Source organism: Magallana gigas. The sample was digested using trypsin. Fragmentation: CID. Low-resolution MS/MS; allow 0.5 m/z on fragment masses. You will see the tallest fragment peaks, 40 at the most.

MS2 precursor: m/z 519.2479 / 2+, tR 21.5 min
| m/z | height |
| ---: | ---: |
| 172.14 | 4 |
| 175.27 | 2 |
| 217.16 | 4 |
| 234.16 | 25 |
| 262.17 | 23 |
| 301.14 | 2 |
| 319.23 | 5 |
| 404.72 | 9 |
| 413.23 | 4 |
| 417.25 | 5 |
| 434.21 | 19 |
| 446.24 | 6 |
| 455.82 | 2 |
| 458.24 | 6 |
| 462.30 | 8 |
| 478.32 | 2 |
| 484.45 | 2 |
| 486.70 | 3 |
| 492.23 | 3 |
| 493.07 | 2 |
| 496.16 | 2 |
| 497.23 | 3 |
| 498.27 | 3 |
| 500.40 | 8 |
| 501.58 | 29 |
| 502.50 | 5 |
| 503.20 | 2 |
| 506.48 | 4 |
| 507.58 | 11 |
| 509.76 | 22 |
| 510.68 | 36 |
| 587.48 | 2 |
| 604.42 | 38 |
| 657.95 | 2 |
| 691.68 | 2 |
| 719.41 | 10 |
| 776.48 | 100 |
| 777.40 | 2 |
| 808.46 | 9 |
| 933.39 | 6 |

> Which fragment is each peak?
- 604.42: y6+
- 776.48: y8+ +GD
- 462.30: y9++ +F
- 262.17: b2+ +NF
- 434.21: b4+ +GD
- 587.48: y6-NH3+
- 417.25: b4-NH3+
- 234.16: a2+
- 719.41: y7+ or b7+
- 510.68: prec-H2O++
- 777.40: y8+ isotope

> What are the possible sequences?
NFGDPSTATK, near certain, 99%

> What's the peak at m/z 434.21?
m/z 434.21 = b4+; the first 4 residues (NFGD), charge 1+.

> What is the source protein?
Integrin alpha first immunoglubulin-like domain-containing protein (A0A8W8MEH1), residues 630 to 639; it is shared, with other genes numbering 3.